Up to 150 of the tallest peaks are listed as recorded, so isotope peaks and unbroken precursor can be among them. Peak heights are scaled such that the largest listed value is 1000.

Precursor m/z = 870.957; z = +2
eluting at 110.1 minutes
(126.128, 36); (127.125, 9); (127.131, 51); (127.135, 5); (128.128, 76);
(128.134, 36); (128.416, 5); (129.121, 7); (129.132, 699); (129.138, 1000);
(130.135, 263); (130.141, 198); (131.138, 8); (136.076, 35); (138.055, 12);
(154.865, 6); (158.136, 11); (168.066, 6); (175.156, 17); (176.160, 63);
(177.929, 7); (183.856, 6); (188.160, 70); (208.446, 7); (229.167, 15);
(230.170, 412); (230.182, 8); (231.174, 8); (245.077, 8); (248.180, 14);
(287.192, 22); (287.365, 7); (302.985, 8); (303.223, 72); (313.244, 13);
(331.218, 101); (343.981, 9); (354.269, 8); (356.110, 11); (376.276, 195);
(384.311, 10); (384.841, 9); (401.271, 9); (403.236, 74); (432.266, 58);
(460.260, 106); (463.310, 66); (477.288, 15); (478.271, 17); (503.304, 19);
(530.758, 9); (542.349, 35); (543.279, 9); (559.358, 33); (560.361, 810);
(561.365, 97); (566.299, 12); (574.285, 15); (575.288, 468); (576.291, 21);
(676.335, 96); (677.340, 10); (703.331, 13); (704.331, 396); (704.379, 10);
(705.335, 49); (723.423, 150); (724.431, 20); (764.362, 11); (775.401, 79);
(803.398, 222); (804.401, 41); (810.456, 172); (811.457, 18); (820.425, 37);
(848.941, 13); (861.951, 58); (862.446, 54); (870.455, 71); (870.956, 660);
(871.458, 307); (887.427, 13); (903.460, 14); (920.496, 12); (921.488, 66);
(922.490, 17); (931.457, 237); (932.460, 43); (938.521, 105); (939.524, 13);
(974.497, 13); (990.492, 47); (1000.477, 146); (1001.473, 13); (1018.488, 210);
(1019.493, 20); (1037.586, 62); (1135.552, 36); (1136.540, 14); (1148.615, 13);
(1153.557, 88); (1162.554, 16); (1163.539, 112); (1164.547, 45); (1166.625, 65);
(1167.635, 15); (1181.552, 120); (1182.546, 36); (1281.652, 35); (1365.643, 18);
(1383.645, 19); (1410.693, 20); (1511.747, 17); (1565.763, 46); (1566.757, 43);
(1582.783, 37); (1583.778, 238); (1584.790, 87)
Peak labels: reporter at 129.138, y3 at 560.361, reporter at 129.132, precursor 2+ at 870.956, b3 at 575.288, whole tag at 230.170, b4 at 704.331, precursor 2+ iso1 at 871.458, reporter at 130.135, b6 at 931.457, b5 at 803.398, b7 at 1018.488, reporter at 130.141, y1 at 376.276, y5 at 810.456, y4 at 723.423, b7-H2O at 1000.477, b8 at 1181.552, b8-H2O at 1163.539, b2 at 460.260, y6 at 938.521, b1 at 331.218, y3 iso1 at 561.365, a4 at 676.335, a8 at 1153.557, a5 at 775.401, reporter at 128.128, a1 at 303.223, y2 at 463.310, y6-NH3 at 921.488, y8 at 1166.625, y7 at 1037.586, a2 at 432.266, precursor-H2O 2+ at 861.951, precursor-H2O 2+ iso1 at 862.446, reporter at 127.131, b4 iso1 at 705.335, a7 at 990.492, b8-H2O iso1 at 1164.547, b6 iso1 at 932.460, b5 iso1 at 804.401, reporter at 126.128, reporter at 128.134, b8 iso1 at 1182.546, imm(Y) at 136.076, y9 at 1281.652, y3-H2O at 542.349, b3 iso1 at 576.291, y4 iso1 at 724.431, y10 at 1410.693, b7 iso1 at 1019.493, b10 at 1365.643, y5 iso1 at 811.457, y6-NH3 iso1 at 922.490, y8 iso1 at 1167.635, a6 at 903.460, b7-H2O iso1 at 1001.473, y6 iso1 at 939.524, y8-H2O at 1148.615, y6-H2O at 920.496, a4 iso1 at 677.340, reporter at 127.125, whole tag iso1 at 231.174, int ED at 245.077, reporter at 131.138, reporter at 127.135
Match: (tmt)-TEDEVQSYPSK(tmt)
Conf.: confident
Alternatives: none in contention
Mods: a TMT 6/10/11-plex tag on the N-terminus and a TMT 6/10/11-plex tag on K11
Explained intensity: 87%
Precursor neutral mass: 1739.899 Da
Order not shown by the fragments: none

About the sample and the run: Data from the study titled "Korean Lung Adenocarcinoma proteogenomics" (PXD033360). This one is from Homo sapiens. The sample: material: lung tissue; clinical group: never-smoker lung adenocarcinoma without EGFR or ALK alteration; extract: tryptic peptides, high-pH reversed-phase fraction, global proteome; fraction: 15. Proteolysis was carried out with trypsin. MS instrument: Q Exactive | fragmentation: HCD.